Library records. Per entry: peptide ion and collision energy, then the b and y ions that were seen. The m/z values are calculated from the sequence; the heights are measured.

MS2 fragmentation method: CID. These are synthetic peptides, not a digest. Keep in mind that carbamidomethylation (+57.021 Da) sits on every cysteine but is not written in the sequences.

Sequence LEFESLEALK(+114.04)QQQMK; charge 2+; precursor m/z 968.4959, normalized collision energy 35
#1 278.153, 2% y2
#2 390.202, 7% b3
#3 406.212, 8% y3
#4 519.245, 7% b4
#5 534.270, 13% y4
#6 544.798, 2% y8^2
#7 606.277, 7% b5
#8 609.319, 5% y9^2
#9 637.835, 1% b10^2
#10 662.329, 42% y5
#11 701.864, 2% b11^2
#12 709.377, 7% y11^2
#13 719.361, 8% b6
#14 765.894, 3% b12^2
#15 773.898, 12% y12^2
#16 829.923, 12% b13^2
#17 847.433, 32% y13^2
#18 848.404, 14% b7
#19 895.443, 8% b14^2
#20 904.467, 100% y6
#21 911.954, 52% y14^2
#22 919.441, 24% b8
#23 1017.551, 40% y7
#24 1032.525, 30% b9
#25 1088.588, 60% y8
#26 1217.631, 47% y9
#27 1274.663, 21% b10
#28 1330.715, 12% y10
#29 1402.721, 10% b11
#30 1417.747, 18% y11
#31 1530.780, 13% b12
#32 1546.789, 2% y12
#33 1658.838, 11% b13
#34 1789.879, 4% b14

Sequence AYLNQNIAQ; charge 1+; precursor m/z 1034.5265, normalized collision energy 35
#1 445.241, 3% y4
#2 462.235, 2% b4
#3 573.299, 10% y5
#4 590.293, 7% b5
#5 687.342, 24% y6
#6 704.336, 10% b6
#7 800.426, 91% y7
#8 817.420, 100% b7
#9 888.457, 59% b8
#10 963.489, 3% y8

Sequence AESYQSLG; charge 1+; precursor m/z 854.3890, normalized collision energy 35
#1 288.119, 1% b3
#2 404.214, 4% y4
#3 451.182, 2% b4
#4 567.277, 3% y5
#5 579.241, 22% b5
#6 654.309, 3% y6
#7 666.273, 14% b6
#8 779.357, 100% b7
#9 783.352, 1% y7

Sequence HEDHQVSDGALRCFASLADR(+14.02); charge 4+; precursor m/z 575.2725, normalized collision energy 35
#1 189.135, 4% y1
#2 249.445, 2% b6^3
#3 260.101, 3% b4^2
#4 267.109, 2% b2
#5 304.162, 1% y2
#6 324.130, 39% b5^2
#7 359.485, 11% b10^3
#8 373.664, 18% b6^2
#9 375.199, 6% y3
#10 382.136, 2% b3
#11 408.217, 5% y10^3
#12 417.180, 6% b7^2
#13 449.213, 1% b12^3
#14 474.694, 11% b8^2
#15 477.229, 1% y8^2
#16 488.283, 5% y4
#17 489.245, 3% y13^3
#18 502.557, 4% b13^3
#19 503.205, 5% b9^2
#20 518.256, 3% y14^3
#21 519.195, 16% b4
#22 538.723, 3% b10^2
#23 551.279, 4% y15^3
#24 555.280, 6% y9^2
#25 593.965, 2% y16^3
#26 595.265, 4% b11^2
#27 604.269, 4% b16^3
#28 611.822, 5% y10^2
#29 639.651, 5% y17^3
#30 641.964, 1% b17^3
#31 646.352, 5% y6
#32 647.253, 8% b5
#33 673.316, 2% b12^2
#34 675.851, 33% y12^2
#35 677.994, 6% y18^3
#36 703.985, 2% b19^3
#37 721.008, 6% y19^3
#38 733.364, 22% y13^2
#39 746.322, 1% b6
#40 753.331, 3% b13^2
#41 776.880, 100% y14^2
#42 793.420, 2% y7
#43 826.415, 35% y15^2
#44 862.384, 5% b15^2
#45 890.444, 3% y16^2
#46 905.900, 3% b16^2
#47 953.451, 1% y8
#48 962.442, 1% b17^2

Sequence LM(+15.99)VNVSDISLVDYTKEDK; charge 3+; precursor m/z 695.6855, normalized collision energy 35
#1 261.127, 5% b2
#2 262.140, 2% y2
#3 360.195, 2% b3
#4 474.238, 1% b4
#5 573.307, 2% b5
#6 599.304, 2% y10^2
#7 620.325, 2% y5
#8 655.846, 3% y11^2
#9 660.339, 1% b6
#10 756.875, 18% y13^2
#11 783.388, 3% y6
#12 806.409, 8% y14^2
#13 863.431, 29% y15^2
#14 898.415, 4% y7
#15 912.965, 100% y16^2
#16 986.483, 7% y17^2
#17 997.484, 3% y8
#18 1197.600, 1% y10

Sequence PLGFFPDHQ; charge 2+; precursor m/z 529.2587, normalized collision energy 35
#1 211.144, 24% b2
#2 248.611, 5% y4^2
#3 268.166, 15% b3
#4 284.135, 8% y2
#5 399.162, 2% y3
#6 415.234, 32% b4
#7 424.190, 2% y7^2
#8 456.224, 17% b8^2
#9 496.215, 50% y4
#10 562.302, 24% b5
#11 643.283, 48% y5
#12 659.355, 2% b6
#13 774.382, 9% b7
#14 790.352, 11% y6
#15 847.373, 100% y7
#16 911.441, 12% b8
#17 960.457, 6% y8

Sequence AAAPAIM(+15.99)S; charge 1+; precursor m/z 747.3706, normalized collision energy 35
#1 366.169, 3% y3
#2 382.208, 3% b5
#3 495.293, 26% b6
#4 534.259, 100% y5
#5 605.296, 22% y6
#6 642.328, 25% b7

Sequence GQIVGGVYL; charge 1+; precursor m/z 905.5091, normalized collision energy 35
#1 295.165, 3% y2
#2 299.171, 4% b3
#3 398.240, 9% b4
#4 455.261, 5% b5
#5 508.277, 8% y5
#6 512.283, 9% b6
#7 607.345, 19% y6
#8 611.351, 96% b7
#9 720.429, 8% y7
#10 774.414, 100% b8